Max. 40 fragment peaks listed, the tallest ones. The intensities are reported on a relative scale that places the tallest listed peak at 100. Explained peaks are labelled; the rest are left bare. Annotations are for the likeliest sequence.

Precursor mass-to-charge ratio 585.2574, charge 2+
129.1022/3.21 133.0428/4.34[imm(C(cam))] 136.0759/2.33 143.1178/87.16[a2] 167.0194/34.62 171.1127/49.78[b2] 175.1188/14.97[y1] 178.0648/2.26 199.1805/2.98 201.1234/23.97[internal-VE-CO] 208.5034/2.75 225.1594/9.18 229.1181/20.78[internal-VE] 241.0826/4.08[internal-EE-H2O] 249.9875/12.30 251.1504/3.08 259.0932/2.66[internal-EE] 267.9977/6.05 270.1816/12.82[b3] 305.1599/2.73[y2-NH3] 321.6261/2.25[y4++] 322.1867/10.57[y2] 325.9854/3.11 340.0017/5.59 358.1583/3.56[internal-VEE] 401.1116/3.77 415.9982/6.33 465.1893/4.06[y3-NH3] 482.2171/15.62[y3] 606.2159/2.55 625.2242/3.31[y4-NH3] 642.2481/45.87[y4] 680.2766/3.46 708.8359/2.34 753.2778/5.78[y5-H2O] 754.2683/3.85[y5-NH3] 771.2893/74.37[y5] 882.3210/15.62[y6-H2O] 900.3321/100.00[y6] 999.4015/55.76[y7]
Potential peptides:
* GIVEEC(cam)C(cam)FR: very strong
PTMs: carbamidomethylation on C6 and carbamidomethylation on C7
Calculated mass: 1168.5005 Da
Protein: Insulin-like growth factor 2 (IGF2, P01344)
Protein's organism: Homo sapiens
Precursor neutral mass: 1168.500 Da
Residues whose order the peaks leave open: G1-I2

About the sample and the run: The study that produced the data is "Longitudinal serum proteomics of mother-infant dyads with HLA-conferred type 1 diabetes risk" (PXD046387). Sample organism: Homo sapiens. Recorded for this sample: material: serum; clinical group: HLA-conferred type 1 diabetes risk; time: time of delivery. Digestion was done with trypsin. The spectra come from Q Exactive HF, and fragmentation was by HCD.